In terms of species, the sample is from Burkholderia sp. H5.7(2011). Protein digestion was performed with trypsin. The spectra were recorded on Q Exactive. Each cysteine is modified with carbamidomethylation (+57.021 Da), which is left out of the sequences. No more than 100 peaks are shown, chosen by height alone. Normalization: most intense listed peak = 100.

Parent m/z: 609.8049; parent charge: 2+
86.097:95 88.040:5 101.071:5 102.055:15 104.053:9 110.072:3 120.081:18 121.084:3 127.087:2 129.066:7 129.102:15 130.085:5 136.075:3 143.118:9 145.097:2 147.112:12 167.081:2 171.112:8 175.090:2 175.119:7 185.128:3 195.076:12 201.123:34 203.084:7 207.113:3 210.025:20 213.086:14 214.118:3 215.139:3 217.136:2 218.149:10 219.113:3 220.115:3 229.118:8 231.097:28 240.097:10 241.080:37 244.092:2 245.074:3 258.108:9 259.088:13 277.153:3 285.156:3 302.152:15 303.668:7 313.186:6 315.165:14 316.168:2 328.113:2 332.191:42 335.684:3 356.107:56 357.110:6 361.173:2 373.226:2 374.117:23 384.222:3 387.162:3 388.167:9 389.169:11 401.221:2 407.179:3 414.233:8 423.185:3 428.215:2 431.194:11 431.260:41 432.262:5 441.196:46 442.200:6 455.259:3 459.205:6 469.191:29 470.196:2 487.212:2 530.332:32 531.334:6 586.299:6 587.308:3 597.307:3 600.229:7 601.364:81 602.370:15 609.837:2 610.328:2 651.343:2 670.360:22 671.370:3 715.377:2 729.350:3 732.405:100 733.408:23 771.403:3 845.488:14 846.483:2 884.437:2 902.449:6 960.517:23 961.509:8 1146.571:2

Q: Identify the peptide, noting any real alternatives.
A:
1) EEDIMAVVNAK	almost certain

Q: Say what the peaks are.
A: 147.112 (y_1), 218.149 (y_2), 332.191 (y_3), 431.260 (y_4), 530.332 (y_5), 601.364 (y_6), 732.405 (y_7), 845.488 (y_8), 960.517 (y_9), 374.117 (b_3), 129.102 (y_1-H2O), 130.085 (y_1-NH3), 201.123 (y_2-NH3), 315.165 (y_3-NH3), 414.233 (y_4-NH3), 715.377 (y_7-NH3), 241.080 (b_2-H2O), 356.107 (b_3-H2O), 469.191 (b_4-H2O), 600.229 (b_5-H2O), 102.055 (a_1), 231.097 (a_2), 143.118 (internal AV-CO), 171.112 (internal AV), 175.090 (internal MA-CO), 203.084 (internal MA), 214.118 (internal VN), 229.118 (internal DI), 245.074 (internal ED), 285.156 (internal VNA), 302.152 (internal MAV), 313.186 (internal VVN), 316.168 (internal IMA), 384.222 (internal AVVN), 401.221 (internal MAVV), 431.194 (internal DIMA), 86.097 (immonium L/I), 88.040 (immonium D), 104.053 (immonium M), 357.110 (b_3-H2O isotope), 432.262 (y_4 isotope), 470.196 (b_4-H2O isotope), 531.334 (y_5 isotope), 602.370 (y_6 isotope), 733.408 (y_7 isotope)

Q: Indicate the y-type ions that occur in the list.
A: y1, y2, y3, y4, y5, y6, y7, y8 and y9.

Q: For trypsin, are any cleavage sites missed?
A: Missed cleavages: none.

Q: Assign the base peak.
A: m/z 732.405, ion y_7, the last 7 residues (MAVVNAK), charge 1+.